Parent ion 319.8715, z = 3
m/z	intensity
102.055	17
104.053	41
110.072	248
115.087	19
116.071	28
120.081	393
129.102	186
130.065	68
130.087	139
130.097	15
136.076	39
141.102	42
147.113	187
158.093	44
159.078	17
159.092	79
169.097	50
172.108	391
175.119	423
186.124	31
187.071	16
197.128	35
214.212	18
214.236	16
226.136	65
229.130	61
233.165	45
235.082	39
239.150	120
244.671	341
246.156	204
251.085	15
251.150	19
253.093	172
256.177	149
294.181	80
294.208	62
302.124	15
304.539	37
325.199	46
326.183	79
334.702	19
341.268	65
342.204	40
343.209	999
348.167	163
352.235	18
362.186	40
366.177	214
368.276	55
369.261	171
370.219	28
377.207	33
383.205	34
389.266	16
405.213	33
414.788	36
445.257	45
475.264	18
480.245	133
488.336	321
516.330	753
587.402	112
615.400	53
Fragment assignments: 175.119 is y1 +R, 246.156 is y2 +A, 343.209 is y3 +P, 172.108 is y3++, 256.177 is b2 +VR, 369.261 is b3 +I, 516.330 is b4 +F, 615.400 is b5 +V, 158.093 is y1-NH3, 229.130 is y2-NH3, 325.199 is y3-H2O, 326.183 is y3-NH3, 239.150 is b2-NH3, 120.081 is b2-NH3++, 352.235 is b3-NH3, 341.268 is a3, 488.336 is a4, 587.402 is a5, 141.102 is int PA-CO, 169.097 is int PA, 197.128 is int VP
Top hit: VRIFVPAR
Confidence: very strong
Could also be: none found
PTMs: none
Calculated mass: 956.5920 Da
Precursor mass error: +0.7 ppm
Bond coverage: 6 of 7
Source protein: NADH dehydrogenase [ubiquinone] iron-sulfur protein 4, mitochondrial (Ndufs4, Q9CXZ1)
Residues: 77-84
Organism: Mus musculus
Precursor neutral mass: 956.593 Da
Residues the ladder does not order: V1-R2

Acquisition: The sample comes from Mus musculus. The sample: strain: C57BL/10J; extract: SDS lysate, MED FASP LysC and trypsin digest. Proteins were cut into peptides with trypsin. How were the spectra acquired? On Q Exactive HF, using HCD.